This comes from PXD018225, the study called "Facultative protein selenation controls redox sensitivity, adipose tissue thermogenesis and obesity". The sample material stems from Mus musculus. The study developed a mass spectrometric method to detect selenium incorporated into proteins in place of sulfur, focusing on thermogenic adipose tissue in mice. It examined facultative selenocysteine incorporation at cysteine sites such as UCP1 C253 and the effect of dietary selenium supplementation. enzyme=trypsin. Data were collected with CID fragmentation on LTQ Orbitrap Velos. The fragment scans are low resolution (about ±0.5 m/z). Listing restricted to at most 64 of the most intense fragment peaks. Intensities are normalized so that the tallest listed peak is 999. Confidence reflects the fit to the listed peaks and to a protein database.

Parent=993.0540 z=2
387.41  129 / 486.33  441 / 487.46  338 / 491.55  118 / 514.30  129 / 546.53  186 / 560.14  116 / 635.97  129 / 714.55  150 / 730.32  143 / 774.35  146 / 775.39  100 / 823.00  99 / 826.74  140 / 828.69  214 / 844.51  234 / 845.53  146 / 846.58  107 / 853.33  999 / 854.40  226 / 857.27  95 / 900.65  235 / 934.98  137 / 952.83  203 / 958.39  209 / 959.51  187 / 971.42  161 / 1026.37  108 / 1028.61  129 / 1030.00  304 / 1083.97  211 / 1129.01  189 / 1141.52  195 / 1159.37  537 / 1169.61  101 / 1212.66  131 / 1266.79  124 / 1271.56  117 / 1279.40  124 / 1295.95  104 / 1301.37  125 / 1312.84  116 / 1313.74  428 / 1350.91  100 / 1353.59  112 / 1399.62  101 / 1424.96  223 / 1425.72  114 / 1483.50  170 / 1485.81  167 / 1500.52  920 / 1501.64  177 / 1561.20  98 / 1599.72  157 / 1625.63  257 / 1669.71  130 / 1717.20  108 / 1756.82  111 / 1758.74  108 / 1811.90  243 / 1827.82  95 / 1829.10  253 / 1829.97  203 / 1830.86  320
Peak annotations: 486.33 (y4), 958.39 (b6), 1141.52 (b8-NH3), 714.55 (y6), 774.35 (b4), 387.41 (y3), 514.30 (y9++), 1271.56 (b9), 1312.84 (y12)
Plausible peptides:
1. (tmt)-SC(nem)QTALAEILDVLVR (very likely)
Mods: a TMT 6/10/11-plex tag on the N-terminus and N-ethylmaleimide on C2 | Elemental formula: C84[13C]4H150N21[15N]O27S | Precursor error: +3.4 ppm | Explained intensity: 13% | Backbone bonds with an ion: 6 of 14 | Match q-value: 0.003 | Species: Mus musculus | Measured neutral mass: 1984.093 Da